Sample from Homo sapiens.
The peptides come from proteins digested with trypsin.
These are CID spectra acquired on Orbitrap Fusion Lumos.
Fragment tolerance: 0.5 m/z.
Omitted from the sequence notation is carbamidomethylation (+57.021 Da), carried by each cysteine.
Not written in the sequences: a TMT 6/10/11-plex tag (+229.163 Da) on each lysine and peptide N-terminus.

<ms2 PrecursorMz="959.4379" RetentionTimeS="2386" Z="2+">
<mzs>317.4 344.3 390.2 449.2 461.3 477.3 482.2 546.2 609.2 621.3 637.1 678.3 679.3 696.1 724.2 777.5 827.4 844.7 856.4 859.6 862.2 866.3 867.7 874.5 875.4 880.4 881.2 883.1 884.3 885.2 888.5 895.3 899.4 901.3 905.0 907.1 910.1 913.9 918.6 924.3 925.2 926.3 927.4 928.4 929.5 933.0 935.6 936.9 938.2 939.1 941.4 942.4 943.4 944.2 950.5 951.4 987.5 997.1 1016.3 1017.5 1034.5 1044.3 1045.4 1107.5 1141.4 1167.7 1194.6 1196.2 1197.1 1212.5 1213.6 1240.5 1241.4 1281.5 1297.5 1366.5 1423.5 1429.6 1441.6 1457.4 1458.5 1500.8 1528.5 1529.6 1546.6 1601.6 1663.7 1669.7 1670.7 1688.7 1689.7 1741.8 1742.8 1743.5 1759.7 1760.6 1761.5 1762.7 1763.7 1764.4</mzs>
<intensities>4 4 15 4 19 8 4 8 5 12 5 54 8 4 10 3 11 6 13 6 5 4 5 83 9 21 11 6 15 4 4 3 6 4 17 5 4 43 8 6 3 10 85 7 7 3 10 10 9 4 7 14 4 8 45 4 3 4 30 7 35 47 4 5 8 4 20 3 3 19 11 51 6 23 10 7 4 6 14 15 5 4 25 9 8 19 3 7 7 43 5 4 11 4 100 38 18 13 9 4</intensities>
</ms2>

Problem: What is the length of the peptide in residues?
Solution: Number of residues: 12.

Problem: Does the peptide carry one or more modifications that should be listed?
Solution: No, nothing to report.

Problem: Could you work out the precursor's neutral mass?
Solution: The expression (m/z − 1.00728) × 2 evaluates to 1916.861 Da.

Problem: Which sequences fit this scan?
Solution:
- SCCSCCPLGCAK (0.99)

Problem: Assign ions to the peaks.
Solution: 777.5 y5; 874.5 y6; 1034.5 y7; 1194.6 y8; 1281.5 y9; 1441.6 y10; 1601.6 y11; 477.3 b2; 637.1 b3; 724.2 b4; 884.3 b5; 1044.3 b6; 1141.4 b7; 1423.5 y10-H2O; 866.3 b5-H2O; 449.2 a2; 609.2 a3; 856.4 a5; 1016.3 a6; 950.5 prec-H2O^2+; 875.4 y6 M+1; 885.2 b5 M+1; 1045.4 b6 M+1

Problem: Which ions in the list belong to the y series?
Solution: y5, y6, y7, y8, y9, y10 and y11.

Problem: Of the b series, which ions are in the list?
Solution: b2, b3, b4, b5, b6 and b7.